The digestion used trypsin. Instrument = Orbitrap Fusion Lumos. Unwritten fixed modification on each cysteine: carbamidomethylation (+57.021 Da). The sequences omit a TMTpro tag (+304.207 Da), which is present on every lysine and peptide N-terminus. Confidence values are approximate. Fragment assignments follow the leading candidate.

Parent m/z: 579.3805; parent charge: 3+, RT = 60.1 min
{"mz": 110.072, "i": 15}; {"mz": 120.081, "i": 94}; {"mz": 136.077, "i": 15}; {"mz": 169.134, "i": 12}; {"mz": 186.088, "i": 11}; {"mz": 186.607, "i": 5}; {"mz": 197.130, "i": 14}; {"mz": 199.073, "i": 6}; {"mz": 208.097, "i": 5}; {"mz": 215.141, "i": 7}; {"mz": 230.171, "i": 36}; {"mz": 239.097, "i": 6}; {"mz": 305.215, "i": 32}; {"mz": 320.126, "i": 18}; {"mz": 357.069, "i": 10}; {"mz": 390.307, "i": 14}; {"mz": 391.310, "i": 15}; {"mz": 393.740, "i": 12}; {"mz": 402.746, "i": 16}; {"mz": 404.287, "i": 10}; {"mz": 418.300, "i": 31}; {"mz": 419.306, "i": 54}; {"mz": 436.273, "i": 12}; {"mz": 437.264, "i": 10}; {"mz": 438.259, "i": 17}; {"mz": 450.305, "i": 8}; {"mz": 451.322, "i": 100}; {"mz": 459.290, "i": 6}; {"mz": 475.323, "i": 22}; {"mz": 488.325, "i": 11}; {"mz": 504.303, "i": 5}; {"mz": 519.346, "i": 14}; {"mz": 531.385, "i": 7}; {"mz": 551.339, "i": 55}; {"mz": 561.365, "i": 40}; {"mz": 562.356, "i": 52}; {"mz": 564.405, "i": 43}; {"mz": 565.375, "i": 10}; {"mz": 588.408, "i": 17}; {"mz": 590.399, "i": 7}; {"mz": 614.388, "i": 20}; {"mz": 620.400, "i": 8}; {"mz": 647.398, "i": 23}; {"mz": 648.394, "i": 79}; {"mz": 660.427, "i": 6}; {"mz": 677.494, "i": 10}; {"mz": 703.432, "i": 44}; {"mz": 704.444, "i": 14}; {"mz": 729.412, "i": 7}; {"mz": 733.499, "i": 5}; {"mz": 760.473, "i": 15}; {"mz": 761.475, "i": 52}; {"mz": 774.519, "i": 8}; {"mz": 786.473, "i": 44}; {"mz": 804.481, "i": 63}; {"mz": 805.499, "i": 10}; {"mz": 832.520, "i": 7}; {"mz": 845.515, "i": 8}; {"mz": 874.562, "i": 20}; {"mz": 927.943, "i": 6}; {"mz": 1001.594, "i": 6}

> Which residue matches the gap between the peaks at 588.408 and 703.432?
The residue matching the gap of 115.024 is aspartate (D), residue mass 115.027.

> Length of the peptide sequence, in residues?
Residues: 11.

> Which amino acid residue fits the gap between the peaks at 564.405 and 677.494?
The residue matching the gap of 113.089 is leucine or isoleucine (L/I), residue mass 113.084.

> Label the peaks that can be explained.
{"451.322": "y(1) +K", "564.405": "y(2) +L", "677.494": "y(3) +L", "404.287": "b(1) +V", "475.323": "b(2) +A", "588.408": "b(3) +L", "703.432": "b(4) +D", "804.481": "b(5) +T", "786.473": "b(5)-18", "305.215": "cleaved tag"}

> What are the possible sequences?
VALDTLAALLK
Confidence: 99%

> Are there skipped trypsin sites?
Count: 0.

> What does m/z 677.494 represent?
m/z 677.494 is due to y(3), that is, the last 3 residues (LLK), charge 1+.

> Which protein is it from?
Cytosolic carboxypeptidase 1 (Agtpbp1, Q641K1), residues 222 to 232.

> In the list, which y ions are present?
y1, y2 and y3.